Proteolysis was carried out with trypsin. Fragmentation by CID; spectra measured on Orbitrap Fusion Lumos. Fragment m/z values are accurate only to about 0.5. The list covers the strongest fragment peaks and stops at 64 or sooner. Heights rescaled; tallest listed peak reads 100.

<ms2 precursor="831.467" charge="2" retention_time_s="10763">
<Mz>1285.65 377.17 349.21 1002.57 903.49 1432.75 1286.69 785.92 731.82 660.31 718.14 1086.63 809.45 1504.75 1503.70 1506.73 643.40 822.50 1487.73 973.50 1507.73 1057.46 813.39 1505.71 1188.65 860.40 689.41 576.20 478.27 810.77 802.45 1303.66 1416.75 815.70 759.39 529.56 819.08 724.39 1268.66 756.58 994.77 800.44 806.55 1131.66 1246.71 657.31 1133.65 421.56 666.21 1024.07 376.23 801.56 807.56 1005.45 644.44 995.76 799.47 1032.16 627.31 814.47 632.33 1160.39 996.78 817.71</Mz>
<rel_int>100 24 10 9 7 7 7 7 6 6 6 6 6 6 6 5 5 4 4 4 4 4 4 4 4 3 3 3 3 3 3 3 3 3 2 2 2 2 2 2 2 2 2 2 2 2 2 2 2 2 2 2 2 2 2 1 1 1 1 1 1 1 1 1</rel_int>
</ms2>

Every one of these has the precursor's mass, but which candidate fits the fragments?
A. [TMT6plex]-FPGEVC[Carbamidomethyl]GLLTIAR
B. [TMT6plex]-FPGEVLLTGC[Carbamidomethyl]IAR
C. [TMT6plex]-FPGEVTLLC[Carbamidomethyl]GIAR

Pick C, [TMT6plex]-FPGEVTLLC[Carbamidomethyl]GIAR.

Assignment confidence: confident, 99%
Annotated peaks:
ion	m/z
y5	576.20
y6	689.41
y7	802.45
y8	903.49
y9	1002.57
y11	1188.65
y12	1285.65
b1	377.17
b4	660.31
b5	759.39
b6	860.40
b7	973.50
b8	1086.63
b10	1303.66
b11	1416.75
b12	1487.73
y12-NH3	1268.66
a1	349.21
parent-H2O++	822.50
y12 M+1	1286.69